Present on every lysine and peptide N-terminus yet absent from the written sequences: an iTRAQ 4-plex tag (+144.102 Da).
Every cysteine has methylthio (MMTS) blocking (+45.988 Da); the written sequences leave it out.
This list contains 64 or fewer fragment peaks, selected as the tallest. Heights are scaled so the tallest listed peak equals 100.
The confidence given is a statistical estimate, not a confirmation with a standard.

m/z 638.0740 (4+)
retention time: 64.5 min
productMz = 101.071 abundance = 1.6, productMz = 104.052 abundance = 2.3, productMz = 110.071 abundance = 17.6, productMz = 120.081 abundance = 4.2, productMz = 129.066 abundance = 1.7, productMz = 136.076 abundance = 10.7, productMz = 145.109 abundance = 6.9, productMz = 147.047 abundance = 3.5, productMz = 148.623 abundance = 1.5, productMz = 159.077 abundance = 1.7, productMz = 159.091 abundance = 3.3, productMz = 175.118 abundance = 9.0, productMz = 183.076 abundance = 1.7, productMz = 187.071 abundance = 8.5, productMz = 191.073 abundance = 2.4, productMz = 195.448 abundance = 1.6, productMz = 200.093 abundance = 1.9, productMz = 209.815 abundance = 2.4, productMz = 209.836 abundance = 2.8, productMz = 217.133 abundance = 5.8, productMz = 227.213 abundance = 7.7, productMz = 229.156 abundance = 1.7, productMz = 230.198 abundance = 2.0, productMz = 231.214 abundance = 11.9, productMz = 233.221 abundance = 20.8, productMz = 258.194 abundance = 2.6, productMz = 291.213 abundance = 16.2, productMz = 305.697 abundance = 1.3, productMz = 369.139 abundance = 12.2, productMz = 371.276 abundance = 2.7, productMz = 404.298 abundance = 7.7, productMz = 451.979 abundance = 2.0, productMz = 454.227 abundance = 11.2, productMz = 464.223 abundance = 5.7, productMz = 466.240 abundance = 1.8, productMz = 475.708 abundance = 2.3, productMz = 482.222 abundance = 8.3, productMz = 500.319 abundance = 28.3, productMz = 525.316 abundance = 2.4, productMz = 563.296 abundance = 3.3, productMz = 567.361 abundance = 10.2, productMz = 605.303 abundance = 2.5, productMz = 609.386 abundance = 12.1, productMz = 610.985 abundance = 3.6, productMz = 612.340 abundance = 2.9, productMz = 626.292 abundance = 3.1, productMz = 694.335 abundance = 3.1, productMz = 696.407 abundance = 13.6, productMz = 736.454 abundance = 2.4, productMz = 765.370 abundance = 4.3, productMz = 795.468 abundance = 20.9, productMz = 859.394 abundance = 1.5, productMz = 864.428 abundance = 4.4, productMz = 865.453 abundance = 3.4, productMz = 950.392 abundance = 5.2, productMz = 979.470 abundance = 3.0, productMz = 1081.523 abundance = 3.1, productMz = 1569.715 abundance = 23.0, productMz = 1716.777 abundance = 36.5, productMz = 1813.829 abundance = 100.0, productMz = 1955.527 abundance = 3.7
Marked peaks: 175.118 (y1), 464.223 (y4), 563.296 (y5), 694.335 (y6), 765.370 (y7), 864.428 (y8), 979.470 (y9), 1569.715 (y14), 1716.777 (y15), 1813.829 (y16), 258.194 (b1), 371.276 (b2), 500.319 (b3), 736.454 (b5), 230.198 (a1), 104.052 (M immonium), 110.071 (H immonium), 120.081 (F immonium), 145.109 (cleaved tag)
Matches:
* ILEHVPFGFDRDDVAMVSMAR: confident, 99%
Modified residues: only the fixed ones | Calculated monoisotopic mass: 2548.2688 Da | Precursor error: -0.8 ppm | Share of listed intensity explained: 52% | Bonds covered: 13 of 20 | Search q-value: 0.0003 | Measured neutral mass: 2548.267 Da | Residues whose order the peaks leave open: H4-V5, G8-D12, S18-A20

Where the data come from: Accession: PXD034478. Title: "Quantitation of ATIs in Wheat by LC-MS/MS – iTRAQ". Species in the dataset: Triticum aestivum and Triticum turgidum subsp. durum. The sample: material: wholemeal flour (grain); extract: total extractable protein (50% 1-propanol, Tris-HCl, DTT), tryptic peptides; itraq mix: control cultivar (114, 116) and ATI-silenced line (115, 117). The digest was prepared with trypsin. Instrument of acquisition: Q Exactive HF.